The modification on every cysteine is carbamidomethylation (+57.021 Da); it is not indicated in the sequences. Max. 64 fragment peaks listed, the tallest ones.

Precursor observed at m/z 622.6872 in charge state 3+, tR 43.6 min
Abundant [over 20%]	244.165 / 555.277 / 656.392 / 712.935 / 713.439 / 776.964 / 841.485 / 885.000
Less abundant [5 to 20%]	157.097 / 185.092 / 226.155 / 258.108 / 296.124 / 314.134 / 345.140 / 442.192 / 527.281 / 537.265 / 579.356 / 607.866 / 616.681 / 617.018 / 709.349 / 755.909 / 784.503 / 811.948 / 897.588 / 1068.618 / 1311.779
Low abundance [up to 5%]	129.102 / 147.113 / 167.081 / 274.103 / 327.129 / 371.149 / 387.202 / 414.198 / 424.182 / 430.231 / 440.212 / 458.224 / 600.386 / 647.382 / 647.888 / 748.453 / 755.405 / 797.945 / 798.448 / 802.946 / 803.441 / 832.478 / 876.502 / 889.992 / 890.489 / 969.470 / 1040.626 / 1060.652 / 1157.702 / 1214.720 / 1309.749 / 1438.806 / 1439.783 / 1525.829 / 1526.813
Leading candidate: PSEGALPGPYIALRSIPK - 99%
Mods: none | Molecular formula: C86H140N22O24 | Theoretical neutral mass: 1865.0411 Da | Measured neutral mass: 1865.040 Da
Annotated peaks:
  147.113 y1
  244.165 y2
  600.386 y5
  784.503 y7
  897.588 y8
  1060.652 y9
  1157.702 y10
  579.356 y10(2+)
  1214.720 y11
  607.866 y11(2+)
  1311.779 y12
  656.392 y12(2+)
  712.935 y13(2+)
  748.453 y14(2+)
  776.964 y15(2+)
  841.485 y16(2+)
  885.000 y17(2+)
  185.092 b2
  314.134 b3
  442.192 b5
  555.277 b6
  709.349 b8
  969.470 b10
  755.405 b15(2+)
  811.948 b16(2+)
  129.102 y1-18
  226.155 y2-18
  647.382 y12-18(2+)
  832.478 y16-18(2+)
  167.081 b2-18
  296.124 b3-18
  424.182 b5-18
  537.265 b6-18
  802.946 b16-18(2+)
  803.441 b16-17(2+)
  157.097 a2
  414.198 a5
  527.281 a6
  616.681 precursor-18(3+)
  617.018 precursor-17(3+)
  258.108 int. EGA
  274.103 int. SEG
  345.140 int. SEGA
  647.888 y12-18(2+) isotope
  713.439 y13(2+) isotope
  755.909 b15(2+) isotope

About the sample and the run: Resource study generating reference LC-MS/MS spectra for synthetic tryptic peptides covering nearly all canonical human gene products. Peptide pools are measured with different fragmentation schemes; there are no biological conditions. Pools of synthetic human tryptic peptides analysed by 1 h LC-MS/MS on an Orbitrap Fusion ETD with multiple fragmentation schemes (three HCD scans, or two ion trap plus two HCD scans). Sample conditions: run type: standard. Ions fragmented via HCD. Material: synthetic peptides.